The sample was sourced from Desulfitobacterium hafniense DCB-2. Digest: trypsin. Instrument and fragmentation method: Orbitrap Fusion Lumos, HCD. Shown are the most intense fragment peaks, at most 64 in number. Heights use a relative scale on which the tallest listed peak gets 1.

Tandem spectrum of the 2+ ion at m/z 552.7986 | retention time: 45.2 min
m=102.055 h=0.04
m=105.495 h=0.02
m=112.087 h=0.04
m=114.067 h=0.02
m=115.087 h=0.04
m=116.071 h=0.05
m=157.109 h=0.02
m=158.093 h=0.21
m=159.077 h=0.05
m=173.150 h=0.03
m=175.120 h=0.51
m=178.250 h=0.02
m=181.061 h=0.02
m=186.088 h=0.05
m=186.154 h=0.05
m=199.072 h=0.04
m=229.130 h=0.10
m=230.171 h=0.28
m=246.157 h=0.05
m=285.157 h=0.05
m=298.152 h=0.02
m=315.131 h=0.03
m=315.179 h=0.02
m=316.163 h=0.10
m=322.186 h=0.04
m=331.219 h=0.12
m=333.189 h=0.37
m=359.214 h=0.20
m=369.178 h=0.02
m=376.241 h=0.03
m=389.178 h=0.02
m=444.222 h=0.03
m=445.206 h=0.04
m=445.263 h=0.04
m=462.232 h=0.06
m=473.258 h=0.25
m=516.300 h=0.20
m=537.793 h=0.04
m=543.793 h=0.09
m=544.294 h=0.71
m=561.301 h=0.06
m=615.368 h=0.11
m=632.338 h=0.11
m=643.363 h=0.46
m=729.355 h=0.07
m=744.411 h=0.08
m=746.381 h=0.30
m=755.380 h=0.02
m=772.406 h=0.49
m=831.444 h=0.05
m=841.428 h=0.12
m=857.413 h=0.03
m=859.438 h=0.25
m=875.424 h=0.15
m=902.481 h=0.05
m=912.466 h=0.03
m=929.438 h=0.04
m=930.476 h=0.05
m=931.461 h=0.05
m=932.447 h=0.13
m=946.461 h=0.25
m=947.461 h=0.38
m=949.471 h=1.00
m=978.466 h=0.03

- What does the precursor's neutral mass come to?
  Computed: 1103.583 Da. Method: (m/z − 1.00728) × 2.

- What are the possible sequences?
  [+229.1629]-ENAVESAR - near certain

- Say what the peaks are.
  102.06 E immonium | 112.09 R-NH3 immonium | 157.11 y1-H2O | 158.09 y1-NH3 | 159.08 internal-SA | 175.12 y1 | 186.09 internal-NA | 229.13 y2-NH3 | 230.17 tag ion | 246.16 y2 | 285.16 internal-NAV | 315.18 y3-H2O | 316.16 y3-NH3 | 331.22 a1 | 333.19 y3 | 359.21 b1 | 444.22 y4-H2O | 445.21 y4-NH3 | 445.26 a2 | 462.23 y4 | 473.26 b2 | 516.30 a3 | 543.79 prec-H2O++ | 544.29 b3 | 561.30 y5 | 615.37 a4 | 632.34 y6 | 643.36 b4 | 729.36 y7-NH3 | 744.41 a5 | 746.38 y7 | 755.38 b5-NH3 | 772.41 b5 | 831.44 a6 | 841.43 b6-H2O | 859.44 b6 | 902.48 a7 | 912.47 b7-H2O | 930.48 b7

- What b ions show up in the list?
  b1, b2, b3, b4, b5, b6 and b7.